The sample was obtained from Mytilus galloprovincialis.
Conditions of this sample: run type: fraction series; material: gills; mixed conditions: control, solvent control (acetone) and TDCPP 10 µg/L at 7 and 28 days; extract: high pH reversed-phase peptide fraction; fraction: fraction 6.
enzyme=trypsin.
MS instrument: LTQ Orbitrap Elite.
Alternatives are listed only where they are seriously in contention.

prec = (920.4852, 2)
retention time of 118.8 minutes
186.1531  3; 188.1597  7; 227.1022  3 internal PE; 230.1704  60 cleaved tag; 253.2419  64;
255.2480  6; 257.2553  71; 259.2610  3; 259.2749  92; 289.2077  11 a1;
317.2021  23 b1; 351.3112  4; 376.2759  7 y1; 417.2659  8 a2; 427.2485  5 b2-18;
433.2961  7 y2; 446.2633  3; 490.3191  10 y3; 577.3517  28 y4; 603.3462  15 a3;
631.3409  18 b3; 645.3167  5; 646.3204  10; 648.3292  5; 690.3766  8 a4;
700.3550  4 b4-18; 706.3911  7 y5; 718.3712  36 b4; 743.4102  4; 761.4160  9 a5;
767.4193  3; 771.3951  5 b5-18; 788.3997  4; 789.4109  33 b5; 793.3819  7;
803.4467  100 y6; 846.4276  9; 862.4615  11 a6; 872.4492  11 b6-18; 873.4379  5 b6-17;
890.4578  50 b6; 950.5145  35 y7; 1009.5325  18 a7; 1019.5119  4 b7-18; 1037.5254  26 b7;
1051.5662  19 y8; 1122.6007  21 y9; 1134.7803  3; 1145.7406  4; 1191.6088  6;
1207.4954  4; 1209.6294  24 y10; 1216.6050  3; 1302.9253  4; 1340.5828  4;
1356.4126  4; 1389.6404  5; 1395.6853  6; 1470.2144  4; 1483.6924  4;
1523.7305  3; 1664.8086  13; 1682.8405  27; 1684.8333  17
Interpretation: (+229.16)-SQWSATFPESGGK(+229.16)
Assignment confidence: firm, 99%
Next best: none
Mods: a TMT 6/10/11-plex tag on the N-terminus and a TMT 6/10/11-plex tag on K13
Theoretical neutral mass: 1838.9569 Da
Matched intensity: 60%
Backbone bonds with an ion: 11 of 12
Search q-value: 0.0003
Taxon: Mytilus galloprovincialis
Observed mass: 1838.956 Da
Residues whose order the peaks leave open: Q2-W3